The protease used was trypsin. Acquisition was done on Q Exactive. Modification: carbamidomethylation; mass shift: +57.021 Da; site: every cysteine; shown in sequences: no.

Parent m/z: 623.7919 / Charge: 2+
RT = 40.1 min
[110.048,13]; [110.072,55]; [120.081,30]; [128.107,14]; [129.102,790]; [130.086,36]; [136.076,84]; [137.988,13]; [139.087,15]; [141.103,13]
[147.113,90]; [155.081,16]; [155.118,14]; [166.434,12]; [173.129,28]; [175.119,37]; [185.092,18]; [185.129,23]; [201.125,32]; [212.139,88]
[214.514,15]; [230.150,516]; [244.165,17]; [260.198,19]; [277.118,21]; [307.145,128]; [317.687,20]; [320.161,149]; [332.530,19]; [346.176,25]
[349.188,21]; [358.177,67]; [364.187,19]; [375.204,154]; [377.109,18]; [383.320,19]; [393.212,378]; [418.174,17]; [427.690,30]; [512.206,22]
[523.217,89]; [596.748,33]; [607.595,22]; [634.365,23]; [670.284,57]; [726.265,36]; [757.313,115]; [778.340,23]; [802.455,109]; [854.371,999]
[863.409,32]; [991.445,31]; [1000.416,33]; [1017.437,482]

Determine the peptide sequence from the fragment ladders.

With m/z 623.7919 and charge 2+, the precursor has a neutral mass of 1245.569 Da.

y ladder as read from the C-terminus, with water plus a proton (19.018) as the base:
y1 147.113: +128.095 = K
y2 307.145: +160.032 = C(+57.02)
y4 523.217: +216.072 = a gap that fits D + T, or E + S (order open)
y5 670.284: +147.067 = F
y6 757.313: +87.029 = S
y7 854.371: +97.058 = P
y8 1017.437: +163.066 = Y
From the final y ion to the full peptide (MH+): 229.14 = a gap that fits K + T (order open)

The b ladder begins at 1.007 (a proton) and is read from the N-terminus:
b2 230.150: +229.143 = a gap that fits K + T (order open)
b3 393.212: +163.062 = Y

These singly charged ions give only part of the sequence: <gap 229.143>YPSF<gap 216.072>CK.

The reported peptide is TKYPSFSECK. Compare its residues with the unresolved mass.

TK weighs 229.143, for the gap of 229.143.
SE weighs 216.075, for the gap of 216.072.
Whole peptide: calculated 1245.570 Da, measured 1245.569.

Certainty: 0.99
Fragment matches: 854.37 y7, 129.10 y1-H2O, 230.15 b2, 1017.44 y8, 393.21 b3, 375.20 b3-H2O, 307.15 y2, 757.31 y6, 147.11 y1, 523.22 y4, 212.14 b2-H2O, 136.08 immonium Y, 670.28 y5, 130.09 y1-NH3, 1000.42 y8-NH3, 427.69 y7^2+, 120.08 immonium F, 185.09 internal-PS, 418.17 y3-H2O